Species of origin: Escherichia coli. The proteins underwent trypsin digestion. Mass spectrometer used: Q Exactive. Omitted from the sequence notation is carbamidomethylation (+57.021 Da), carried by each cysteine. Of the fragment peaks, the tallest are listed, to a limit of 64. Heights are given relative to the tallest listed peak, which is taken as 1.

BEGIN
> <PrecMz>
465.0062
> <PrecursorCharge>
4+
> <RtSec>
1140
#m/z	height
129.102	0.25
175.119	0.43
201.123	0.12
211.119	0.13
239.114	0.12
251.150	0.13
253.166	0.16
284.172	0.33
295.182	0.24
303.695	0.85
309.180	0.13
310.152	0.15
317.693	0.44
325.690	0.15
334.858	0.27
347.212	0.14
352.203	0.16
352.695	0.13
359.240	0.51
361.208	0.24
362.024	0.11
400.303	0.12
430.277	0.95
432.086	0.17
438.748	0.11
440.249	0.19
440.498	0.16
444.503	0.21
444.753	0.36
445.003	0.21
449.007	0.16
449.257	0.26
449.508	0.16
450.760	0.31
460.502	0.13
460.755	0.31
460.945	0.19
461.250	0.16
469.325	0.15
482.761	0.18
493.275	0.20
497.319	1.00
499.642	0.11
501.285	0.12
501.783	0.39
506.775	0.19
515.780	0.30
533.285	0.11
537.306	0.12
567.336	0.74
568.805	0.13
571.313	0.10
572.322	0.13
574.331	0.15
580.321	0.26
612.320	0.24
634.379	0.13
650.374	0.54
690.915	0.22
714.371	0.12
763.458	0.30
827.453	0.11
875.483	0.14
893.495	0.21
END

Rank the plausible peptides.
IRLNHSATHLM(ox)HAALR
Match confidence: secure, 99%
Other candidates: none found

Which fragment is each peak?
175.119 → y1
211.119 → internal TH-CO
239.114 → internal TH
251.150 → internal HL
253.166 → b2-NH3
284.172 → y5^2
309.180 → b5-NH3^2
310.152 → internal ATH
317.693 → b5^2
352.203 → b6-H2O^2
352.695 → b6-NH3^2
359.240 → y3
361.208 → b6^2
430.277 → y4
449.007 → prec-CH4SO^4
449.257 → prec-CH4SO^4 iso1
449.508 → prec-CH4SO^4 iso2
450.760 → y8-CH4SO^2
460.502 → prec-H2O^4
469.325 → a4
482.761 → y8^2
497.319 → b4
501.285 → y9-CH4SO^2
506.775 → b9-H2O^2
515.780 → b9^2
533.285 → y9^2
567.336 → y5
568.805 → y10^2
572.322 → b10^2
580.321 → y11-CH4SO^2
612.320 → y11^2
634.379 → b5
650.374 → y6-CH4SO
714.371 → y6
763.458 → y7-CH4SO
827.453 → y7
875.483 → b8-H2O
893.495 → b8

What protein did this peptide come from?
Alanine--tRNA ligase (alaS, Q8X3W8), residues 560 to 575.

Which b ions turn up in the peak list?
b4, b5, b6, b8, b9 and b10.

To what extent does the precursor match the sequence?
The error is +0.3 ppm, given a calculated m/z of 465.0061.